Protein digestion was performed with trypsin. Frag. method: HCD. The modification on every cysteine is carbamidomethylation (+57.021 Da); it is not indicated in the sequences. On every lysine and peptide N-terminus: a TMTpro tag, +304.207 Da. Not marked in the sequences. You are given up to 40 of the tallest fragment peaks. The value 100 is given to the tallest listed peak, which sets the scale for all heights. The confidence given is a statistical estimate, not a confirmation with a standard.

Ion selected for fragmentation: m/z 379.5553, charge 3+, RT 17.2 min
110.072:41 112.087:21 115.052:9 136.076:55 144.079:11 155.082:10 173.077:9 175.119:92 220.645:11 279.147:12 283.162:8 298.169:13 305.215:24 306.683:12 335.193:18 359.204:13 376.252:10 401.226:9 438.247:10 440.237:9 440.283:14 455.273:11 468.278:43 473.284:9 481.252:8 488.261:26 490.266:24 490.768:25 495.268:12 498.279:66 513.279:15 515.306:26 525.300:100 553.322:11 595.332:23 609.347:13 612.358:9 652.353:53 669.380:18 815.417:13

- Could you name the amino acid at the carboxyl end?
  R, arginine.

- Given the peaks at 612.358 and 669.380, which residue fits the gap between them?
  A residue mass of 57.021, that of glycine (G), matches the observed gap of 57.022.

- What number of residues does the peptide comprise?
  A total of 7 residues.

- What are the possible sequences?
  YGPPSRR
How sure: confident
Also possible: n/a

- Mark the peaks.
  175.119	y1
515.306	y4
612.358	y5
306.683	y5 2+
669.380	y6
335.193	y6 2+
468.278	b1
525.300	b2
401.226	y3-NH3
498.279	y4-NH3
595.332	y5-NH3
298.169	y5-NH3 2+
652.353	y6-NH3
440.283	a1
155.082	GP internal
438.247	PPSR internal
112.087	immonium R-NH3
136.076	immonium Y
305.215	cleaved tag

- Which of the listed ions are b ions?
  b1 and b2.

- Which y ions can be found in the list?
  y1, y4, y5 and y6.

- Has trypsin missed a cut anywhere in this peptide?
  1: after R6.